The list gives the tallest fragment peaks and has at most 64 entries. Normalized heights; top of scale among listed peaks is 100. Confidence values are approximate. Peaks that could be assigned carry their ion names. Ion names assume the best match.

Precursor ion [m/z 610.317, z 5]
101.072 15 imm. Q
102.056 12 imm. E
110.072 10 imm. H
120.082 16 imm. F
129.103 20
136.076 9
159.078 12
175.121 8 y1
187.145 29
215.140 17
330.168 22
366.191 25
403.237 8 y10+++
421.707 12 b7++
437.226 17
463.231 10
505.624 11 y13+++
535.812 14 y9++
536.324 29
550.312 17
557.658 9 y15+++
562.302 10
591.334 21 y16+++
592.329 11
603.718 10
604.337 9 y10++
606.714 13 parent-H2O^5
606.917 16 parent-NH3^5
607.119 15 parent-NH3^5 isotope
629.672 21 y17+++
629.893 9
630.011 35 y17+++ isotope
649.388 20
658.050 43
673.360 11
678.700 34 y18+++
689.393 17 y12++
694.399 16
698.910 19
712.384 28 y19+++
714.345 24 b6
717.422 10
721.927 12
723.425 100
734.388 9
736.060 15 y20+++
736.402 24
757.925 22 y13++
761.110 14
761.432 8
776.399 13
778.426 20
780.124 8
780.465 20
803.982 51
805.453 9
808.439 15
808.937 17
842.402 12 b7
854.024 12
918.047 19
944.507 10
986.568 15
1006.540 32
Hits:
* IREEGEQATFDTGVHGLHPELVRMLGR (highly likely)
Elemental formula: C131H211N41O41S | Theoretical neutral mass: 3046.5407 Da | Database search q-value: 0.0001 | Source protein: Ribonuclease Y (rny, A0A8S0WH74) | Protein positions: 295-321 | Order taken from the database: I1-E6, G13-V14, G16-L17, P19-G26

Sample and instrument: The origin of the sample is Acididesulfobacillus acetoxydans. Recorded for this sample: strain: DSM 29876; material: cells; medium: anoxic basal medium with glycerol and yeast extract; time: mid-exponential phase; treatment: sulfate as electron acceptor (20 mM sulfate). The protein sample was treated with trypsin for digestion. Data were collected with HCD fragmentation on Orbitrap Exploris 480.